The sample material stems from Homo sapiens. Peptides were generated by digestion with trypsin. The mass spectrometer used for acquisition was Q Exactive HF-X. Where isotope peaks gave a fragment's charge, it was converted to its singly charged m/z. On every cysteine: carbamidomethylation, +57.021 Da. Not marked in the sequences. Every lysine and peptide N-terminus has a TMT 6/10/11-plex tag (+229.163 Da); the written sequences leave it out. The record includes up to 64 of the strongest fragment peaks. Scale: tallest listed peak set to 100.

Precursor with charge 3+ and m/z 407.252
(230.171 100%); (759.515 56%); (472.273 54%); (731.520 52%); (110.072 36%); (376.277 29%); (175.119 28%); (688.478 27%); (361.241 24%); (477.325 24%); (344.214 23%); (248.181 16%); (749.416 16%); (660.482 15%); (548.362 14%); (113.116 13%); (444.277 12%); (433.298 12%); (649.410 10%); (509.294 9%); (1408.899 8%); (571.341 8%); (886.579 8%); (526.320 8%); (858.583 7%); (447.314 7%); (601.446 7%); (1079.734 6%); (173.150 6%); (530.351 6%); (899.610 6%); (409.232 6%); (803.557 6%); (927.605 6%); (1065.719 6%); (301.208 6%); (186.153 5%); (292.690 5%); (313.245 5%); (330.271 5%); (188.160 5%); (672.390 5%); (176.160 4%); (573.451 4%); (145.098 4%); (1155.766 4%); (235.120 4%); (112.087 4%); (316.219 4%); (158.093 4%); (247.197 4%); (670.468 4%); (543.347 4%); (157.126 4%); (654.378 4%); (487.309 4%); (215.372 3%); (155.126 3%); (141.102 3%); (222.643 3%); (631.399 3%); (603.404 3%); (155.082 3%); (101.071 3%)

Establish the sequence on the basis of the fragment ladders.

Precursor at m/z 407.252 and 3+, hence neutral mass 1218.734 Da.

From the C-terminus, the y series, with water plus one proton (19.018) as its origin:
y1 376.277: +357.259 = K(+229.16)
y2 477.325: +101.048 = T
y3 548.362: +71.037 = A
y4 649.410: +101.048 = T
From the last y ion to the whole peptide (MH+): 570.33 = residues not identified by this step

The b series is read from the N-terminus and starts from a proton (1.007):
b1 344.214: +343.207 = N with the terminal +229.16
b2 472.273: +128.059 = Q
b3 571.341: +99.068 = V
b4 672.390: +101.049 = T
MH+ less water exceeds the last b ion by 529.34, corresponding to residues not identified by this step

The sequence assigned to this spectrum is NQVTATK, and its computed mass is 1218.734 Da.

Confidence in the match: 0.99
Identified fragments: 230.171 = intact tag, 472.273 = b2, 376.277 = y1, 477.325 = y2, 344.214 = b1, 548.362 = y3, 444.277 = a2, 649.410 = y4, 571.341 = b3, 530.351 = y3-H2O, 672.390 = b4, 316.219 = a1, 543.347 = a3, 654.378 = b4-H2O, 631.399 = y4-H2O, 101.071 = Imm-Q